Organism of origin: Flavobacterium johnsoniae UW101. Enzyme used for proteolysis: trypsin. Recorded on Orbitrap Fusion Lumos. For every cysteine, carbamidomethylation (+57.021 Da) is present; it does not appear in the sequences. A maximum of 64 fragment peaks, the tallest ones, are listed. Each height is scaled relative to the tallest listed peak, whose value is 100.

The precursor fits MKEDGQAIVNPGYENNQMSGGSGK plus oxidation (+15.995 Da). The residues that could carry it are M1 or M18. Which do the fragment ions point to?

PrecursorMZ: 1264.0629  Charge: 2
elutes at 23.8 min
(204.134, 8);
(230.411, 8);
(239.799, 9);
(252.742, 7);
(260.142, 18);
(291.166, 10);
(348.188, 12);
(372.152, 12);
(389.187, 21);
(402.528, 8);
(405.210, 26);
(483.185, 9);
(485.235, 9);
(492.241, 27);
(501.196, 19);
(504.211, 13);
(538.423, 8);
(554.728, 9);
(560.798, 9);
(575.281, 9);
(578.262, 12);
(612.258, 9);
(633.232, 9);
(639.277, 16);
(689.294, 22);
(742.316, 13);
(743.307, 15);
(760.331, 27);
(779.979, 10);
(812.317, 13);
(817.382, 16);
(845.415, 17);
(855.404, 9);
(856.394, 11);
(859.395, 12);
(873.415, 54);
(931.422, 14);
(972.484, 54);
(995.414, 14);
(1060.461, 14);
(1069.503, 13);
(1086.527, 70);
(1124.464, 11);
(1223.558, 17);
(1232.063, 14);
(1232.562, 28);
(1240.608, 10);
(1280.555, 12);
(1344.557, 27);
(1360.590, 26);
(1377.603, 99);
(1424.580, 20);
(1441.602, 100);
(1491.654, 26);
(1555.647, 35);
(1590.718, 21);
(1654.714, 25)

On the basis of b8 at 873.415, b10 at 1086.527 and y14 at 1441.602, the site that fits is M18, not M1. M18 is the modified position, so the peptide reads MKEDGQAIVNPGYENNQM[+15.9949]SGGSGK.

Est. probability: 99%
Annotated peaks:
* 204.134 = y2
* 260.142 = b2
* 291.166 = y3
* 348.188 = y4
* 372.152 = DGQA internal
* 389.187 = b3
* 405.210 = y5
* 492.241 = y6
* 504.211 = b4
* 575.281 = y7-CH4SO
* 639.277 = y7
* 689.294 = b6
* 742.316 = b7-H2O
* 743.307 = b7-NH3
* 760.331 = b7
* 817.382 = y9-CH4SO
* 845.415 = a8
* 855.404 = b8-H2O
* 856.394 = b8-NH3
* 873.415 = b8
* 931.422 = y10-CH4SO
* 972.484 = b9
* 995.414 = y10
* 1060.461 = y11-CH4SO
* 1069.503 = b10-NH3
* 1086.527 = b10
* 1124.464 = y11
* 1232.063 = prec-CH4SO²⁺
* 1232.562 = prec-CH4SO²⁺+i
* 1240.608 = b12
* 1280.555 = y13-CH4SO
* 1344.557 = y13
* 1377.603 = y14-CH4SO
* 1424.580 = y14-NH3
* 1441.602 = y14
* 1491.654 = y15-CH4SO
* 1555.647 = y15
* 1590.718 = y16-CH4SO
* 1654.714 = y16